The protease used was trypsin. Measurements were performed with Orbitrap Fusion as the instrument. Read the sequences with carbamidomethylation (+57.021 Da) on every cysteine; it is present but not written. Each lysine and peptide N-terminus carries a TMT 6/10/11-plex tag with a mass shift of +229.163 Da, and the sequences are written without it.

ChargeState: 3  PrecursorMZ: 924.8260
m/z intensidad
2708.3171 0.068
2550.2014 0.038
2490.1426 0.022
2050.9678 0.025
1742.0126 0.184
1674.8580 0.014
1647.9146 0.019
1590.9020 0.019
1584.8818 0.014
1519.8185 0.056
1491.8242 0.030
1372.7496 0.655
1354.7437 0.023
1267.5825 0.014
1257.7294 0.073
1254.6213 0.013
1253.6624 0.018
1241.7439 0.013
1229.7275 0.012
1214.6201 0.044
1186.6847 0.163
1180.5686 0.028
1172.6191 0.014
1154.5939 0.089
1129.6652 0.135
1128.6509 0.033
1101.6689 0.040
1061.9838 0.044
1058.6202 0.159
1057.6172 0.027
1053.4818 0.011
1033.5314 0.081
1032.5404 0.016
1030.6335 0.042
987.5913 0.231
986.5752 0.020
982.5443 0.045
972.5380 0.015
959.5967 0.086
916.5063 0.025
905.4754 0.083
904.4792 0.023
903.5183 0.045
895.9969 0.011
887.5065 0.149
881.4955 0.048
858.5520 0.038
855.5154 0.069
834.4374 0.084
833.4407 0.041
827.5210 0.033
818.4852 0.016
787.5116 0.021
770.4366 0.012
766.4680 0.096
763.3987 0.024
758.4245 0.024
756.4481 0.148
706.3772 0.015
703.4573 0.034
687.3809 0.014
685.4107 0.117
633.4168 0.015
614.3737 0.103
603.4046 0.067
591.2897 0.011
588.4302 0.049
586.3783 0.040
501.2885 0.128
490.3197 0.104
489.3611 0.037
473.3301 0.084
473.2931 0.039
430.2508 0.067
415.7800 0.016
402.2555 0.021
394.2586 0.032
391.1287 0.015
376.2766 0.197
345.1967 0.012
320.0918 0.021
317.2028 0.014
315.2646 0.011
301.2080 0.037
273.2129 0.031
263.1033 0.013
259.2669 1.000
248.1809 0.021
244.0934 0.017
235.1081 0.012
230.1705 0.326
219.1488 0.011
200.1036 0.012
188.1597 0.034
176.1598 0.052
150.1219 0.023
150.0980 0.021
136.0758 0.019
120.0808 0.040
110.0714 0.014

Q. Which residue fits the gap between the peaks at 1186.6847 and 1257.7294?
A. A residue mass of 71.0371, that of alanine (A), matches the observed gap of 71.0447.

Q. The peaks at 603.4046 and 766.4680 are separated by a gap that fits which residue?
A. Measured gap 163.0634 versus residue mass 163.0633: a match to tyrosine (Y).

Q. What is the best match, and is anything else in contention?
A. AKEAEAAGADFVGDTDYINK - secure

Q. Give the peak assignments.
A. immonium F 120.0808; immonium Y 136.0758; internal AAG 200.1036; tag ion 230.1705; internal GAD 244.0934; a1 273.2129; b1 301.2080; y1 376.2766; b3(2+) 394.2586; y2-NH3 473.2931; y2 490.3197; y3-NH3 586.3783; y3 603.4046; y4 766.4680; b3 787.5116; b4 858.5520; y5 881.4955; a5 959.5967; y6 982.5443; b5 987.5913; a6 1030.6335; b6 1058.6202; a7 1101.6689; b7 1129.6652; y8 1154.5939; b8 1186.6847; a9 1229.7275; y9 1253.6624; b9 1257.7294; b10-H2O 1354.7437; b10 1372.7496; a11 1491.8242; b11 1519.8185

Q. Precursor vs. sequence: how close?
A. Theory gives m/z 924.8268; the error is then -0.9 ppm.

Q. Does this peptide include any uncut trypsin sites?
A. Missed after K2; count 1.

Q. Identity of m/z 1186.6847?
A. The ion observed at m/z 1186.6847 is b8. It represents the first 8 residues (AKEAEAAG), charge 1+.

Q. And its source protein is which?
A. Large ribosomal subunit protein uL1 (rplA, Q06797), residues 84 to 103.